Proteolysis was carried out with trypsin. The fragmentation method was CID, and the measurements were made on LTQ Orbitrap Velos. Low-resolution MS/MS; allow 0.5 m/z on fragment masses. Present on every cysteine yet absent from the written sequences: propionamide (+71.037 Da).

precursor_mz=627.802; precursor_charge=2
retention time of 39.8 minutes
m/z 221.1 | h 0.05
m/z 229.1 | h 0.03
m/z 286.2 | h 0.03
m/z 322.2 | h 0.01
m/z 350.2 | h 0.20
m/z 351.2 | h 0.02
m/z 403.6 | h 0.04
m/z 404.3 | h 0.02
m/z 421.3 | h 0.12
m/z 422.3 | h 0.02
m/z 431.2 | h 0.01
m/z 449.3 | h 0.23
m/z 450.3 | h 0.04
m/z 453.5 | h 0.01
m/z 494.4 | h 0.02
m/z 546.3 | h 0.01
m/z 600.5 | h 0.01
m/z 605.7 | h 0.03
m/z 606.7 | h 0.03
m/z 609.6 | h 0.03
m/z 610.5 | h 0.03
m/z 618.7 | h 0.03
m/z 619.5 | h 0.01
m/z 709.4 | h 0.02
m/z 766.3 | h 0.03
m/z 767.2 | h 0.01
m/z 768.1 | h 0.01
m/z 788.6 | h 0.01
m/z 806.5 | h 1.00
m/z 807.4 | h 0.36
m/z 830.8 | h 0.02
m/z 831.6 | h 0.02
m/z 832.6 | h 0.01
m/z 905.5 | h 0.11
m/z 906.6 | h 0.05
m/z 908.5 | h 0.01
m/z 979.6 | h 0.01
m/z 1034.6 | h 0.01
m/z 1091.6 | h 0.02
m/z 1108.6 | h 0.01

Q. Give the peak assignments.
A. y4 at 494.4, y6 at 709.4, y7 at 806.5, y8 at 905.5, b2 at 221.1, b3 at 350.2, b4 at 449.3, b8 at 908.5, b9 at 979.6, b10 at 1108.6, b4-H2O at 431.2, a3 at 322.2, a4 at 421.3, b3 isotope at 351.2, b4 isotope at 450.3, y7 isotope at 807.4, y8 isotope at 906.6

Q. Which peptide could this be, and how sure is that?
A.
#1 YGEVPSQFAEK (confidence 99%)

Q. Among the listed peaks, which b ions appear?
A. b2, b3, b4, b8, b9 and b10.